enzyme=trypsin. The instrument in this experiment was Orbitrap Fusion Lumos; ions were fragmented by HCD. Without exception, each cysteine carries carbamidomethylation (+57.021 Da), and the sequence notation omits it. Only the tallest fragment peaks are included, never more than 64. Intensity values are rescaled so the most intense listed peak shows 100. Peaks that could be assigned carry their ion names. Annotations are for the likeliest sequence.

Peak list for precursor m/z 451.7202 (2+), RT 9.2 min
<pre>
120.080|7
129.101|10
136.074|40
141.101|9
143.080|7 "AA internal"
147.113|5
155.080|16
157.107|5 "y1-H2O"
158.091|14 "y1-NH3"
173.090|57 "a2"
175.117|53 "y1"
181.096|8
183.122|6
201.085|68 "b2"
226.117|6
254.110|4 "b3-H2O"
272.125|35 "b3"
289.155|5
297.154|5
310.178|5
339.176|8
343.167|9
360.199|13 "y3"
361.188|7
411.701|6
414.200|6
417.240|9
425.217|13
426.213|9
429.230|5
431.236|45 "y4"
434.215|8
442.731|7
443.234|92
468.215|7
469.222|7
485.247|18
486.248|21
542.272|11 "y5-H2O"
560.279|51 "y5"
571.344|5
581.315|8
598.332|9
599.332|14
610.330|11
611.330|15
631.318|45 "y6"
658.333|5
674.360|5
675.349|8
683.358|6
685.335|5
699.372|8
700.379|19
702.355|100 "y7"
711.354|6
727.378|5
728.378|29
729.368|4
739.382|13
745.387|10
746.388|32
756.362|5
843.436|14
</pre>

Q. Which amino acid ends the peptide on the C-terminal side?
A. Arginine, i.e. R.

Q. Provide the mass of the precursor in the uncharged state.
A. 901.426 Da, where the mass equals 2 times (m/z − 1.00728).

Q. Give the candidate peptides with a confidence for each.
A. AEAAEAANR, firm, 99%

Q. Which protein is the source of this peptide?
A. Guanylate-binding protein 1 (Gbp1, Q01514), residues 494 to 502 (shared; other genes: 2).

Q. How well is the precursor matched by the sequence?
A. The deviation from the calculated m/z of 451.7200 is +0.5 ppm.